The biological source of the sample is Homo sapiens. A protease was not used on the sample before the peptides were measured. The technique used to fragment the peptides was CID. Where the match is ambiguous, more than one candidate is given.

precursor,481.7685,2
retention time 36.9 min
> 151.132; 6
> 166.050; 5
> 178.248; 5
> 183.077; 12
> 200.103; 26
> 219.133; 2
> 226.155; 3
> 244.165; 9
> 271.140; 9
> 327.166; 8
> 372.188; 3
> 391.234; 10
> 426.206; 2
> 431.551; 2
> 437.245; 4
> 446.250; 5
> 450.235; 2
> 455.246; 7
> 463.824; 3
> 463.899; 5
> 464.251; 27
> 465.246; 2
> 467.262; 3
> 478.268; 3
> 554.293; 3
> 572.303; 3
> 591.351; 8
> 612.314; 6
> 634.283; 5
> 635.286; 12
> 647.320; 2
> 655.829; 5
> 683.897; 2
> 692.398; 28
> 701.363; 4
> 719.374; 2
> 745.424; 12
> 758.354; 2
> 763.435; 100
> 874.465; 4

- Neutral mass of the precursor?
  That works out to 961.522 Da: (m/z − 1.00728) × 2.

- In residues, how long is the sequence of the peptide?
  Length: 9 residues.

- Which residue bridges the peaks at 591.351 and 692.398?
  The match is threonine (T): gap 101.047, residue mass 101.048.

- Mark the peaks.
  183.077 b2-NH3
200.103 b2
226.155 y2-H2O
244.165 y2
271.140 b3
372.188 b4
391.234 y3
437.245 y8-H2O(2+)
446.250 y8(2+)
467.262 b5-H2O
478.268 y4
554.293 b6-H2O
572.303 b6
591.351 y5
692.398 y6
701.363 b7-H2O
719.374 b7
745.424 y7-H2O
763.435 y7
874.465 y8-NH3

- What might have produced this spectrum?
  AQATISFPK (near certain)

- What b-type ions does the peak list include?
  b2, b3, b4, b6 and b7.

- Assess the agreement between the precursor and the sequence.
  The error is -0.9 ppm relative to the theoretical m/z of 481.7689.

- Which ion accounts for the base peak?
  The signal at m/z 763.435 corresponds to y7, namely the last 7 residues (ATISFPK), charge 1+.